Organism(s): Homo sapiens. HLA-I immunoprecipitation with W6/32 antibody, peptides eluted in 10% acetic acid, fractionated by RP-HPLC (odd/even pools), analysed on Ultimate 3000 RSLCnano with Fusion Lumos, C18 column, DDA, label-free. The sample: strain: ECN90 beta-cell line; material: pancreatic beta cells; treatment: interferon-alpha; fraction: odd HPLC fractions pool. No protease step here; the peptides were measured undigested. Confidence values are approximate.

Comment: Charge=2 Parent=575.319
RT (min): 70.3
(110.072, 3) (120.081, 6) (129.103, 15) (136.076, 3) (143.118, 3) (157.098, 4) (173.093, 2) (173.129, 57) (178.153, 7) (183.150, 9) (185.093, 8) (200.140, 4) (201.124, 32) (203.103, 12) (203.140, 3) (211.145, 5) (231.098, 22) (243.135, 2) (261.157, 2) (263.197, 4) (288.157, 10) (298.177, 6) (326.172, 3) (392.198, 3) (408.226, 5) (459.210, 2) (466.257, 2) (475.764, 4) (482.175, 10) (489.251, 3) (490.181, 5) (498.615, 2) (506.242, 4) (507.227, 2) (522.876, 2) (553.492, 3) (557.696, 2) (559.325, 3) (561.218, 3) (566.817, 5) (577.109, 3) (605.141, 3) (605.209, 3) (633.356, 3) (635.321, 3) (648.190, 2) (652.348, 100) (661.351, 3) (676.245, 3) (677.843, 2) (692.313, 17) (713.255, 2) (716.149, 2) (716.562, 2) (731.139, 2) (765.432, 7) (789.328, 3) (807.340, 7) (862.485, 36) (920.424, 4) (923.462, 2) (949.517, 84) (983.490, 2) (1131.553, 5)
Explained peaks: y_5 652.348; y_8 949.517; a_2 173.129; y_7 862.485; b_2 201.124; y_1-H2O 129.103; b_3 288.157; internal-PI-CO 183.150; internal-SP 185.093; y_6 765.432; Imm-F 120.081; internal-SPI 298.177; y_3 408.226; internal-PI 211.145; internal-SP-CO 157.098; internal-PFFN 506.242; y_5-NH3 635.321; internal-PFF 392.198; y_8-H2O^2 466.257; y_2 261.157
Assignment: TVSPIPFFNK
Conf.: 99%
Chemical formula: C56H84N12O14
Explained intensity: 69%
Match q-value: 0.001
Protein match: Auxilin (DNAJC6, O75061)
Species: Homo sapiens
Observed mass: 1148.623 Da